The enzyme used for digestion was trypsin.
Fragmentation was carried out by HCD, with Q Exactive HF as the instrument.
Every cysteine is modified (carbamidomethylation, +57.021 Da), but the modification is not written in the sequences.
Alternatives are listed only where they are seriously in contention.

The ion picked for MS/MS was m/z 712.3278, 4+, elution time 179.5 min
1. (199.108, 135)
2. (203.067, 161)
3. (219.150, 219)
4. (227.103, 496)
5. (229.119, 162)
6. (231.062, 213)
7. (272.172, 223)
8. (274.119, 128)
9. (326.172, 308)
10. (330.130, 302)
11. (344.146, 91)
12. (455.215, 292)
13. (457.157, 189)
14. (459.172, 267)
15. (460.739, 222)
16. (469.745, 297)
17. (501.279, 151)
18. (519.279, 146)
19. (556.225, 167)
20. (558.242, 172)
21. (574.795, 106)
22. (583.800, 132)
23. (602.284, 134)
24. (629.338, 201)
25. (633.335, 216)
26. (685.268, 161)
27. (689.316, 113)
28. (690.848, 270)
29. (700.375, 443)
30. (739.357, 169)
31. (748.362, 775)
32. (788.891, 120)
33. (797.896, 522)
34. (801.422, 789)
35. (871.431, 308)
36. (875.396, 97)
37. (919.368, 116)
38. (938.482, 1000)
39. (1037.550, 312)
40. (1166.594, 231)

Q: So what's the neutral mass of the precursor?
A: 2845.282 Da, found by subtracting 1.00728 from the m/z and multiplying the difference by 4.

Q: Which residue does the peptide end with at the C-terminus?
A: Residue: arginine (R).

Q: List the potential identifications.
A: DDPEVQ(+0.98)FSWFVDDVEVHTAQTQPR
Estimated confidence: 0.98

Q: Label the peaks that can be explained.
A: 199.108 = internal-PE-CO; 203.067 = a2; 227.103 = internal-PE; 229.119 = internal-EV; 231.062 = b2; 272.172 = y2; 274.119 = internal-SW; 326.172 = internal-PEV; 330.130 = internal-VDD; 344.146 = internal-DVE; 455.215 = internal-PEVQ(+0.98); 457.157 = b4; 459.172 = internal-DDVE; 460.739 = y8-H2O²⁺; 469.745 = y8²⁺; 501.279 = y4; 519.279 = y9²⁺; 556.225 = b5; 574.795 = y10-H2O²⁺; 583.800 = y10²⁺; 602.284 = internal-PEVQ(+0.98)F; 629.338 = y5; 633.335 = y11²⁺; 685.268 = b6; 689.316 = internal-PEVQ(+0.98)FS; 690.848 = y12²⁺; 700.375 = y6; 739.357 = y13-H2O²⁺; 748.362 = y13²⁺; 788.891 = y14-H2O²⁺; 797.896 = y14²⁺; 801.422 = y7; 871.431 = y15²⁺; 919.368 = b8; 938.482 = y8; 1037.550 = y9; 1166.594 = y10

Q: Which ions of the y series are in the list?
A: y2, y4, y5, y6, y7, y8, y9, y10, y11, y12, y13, y14 and y15.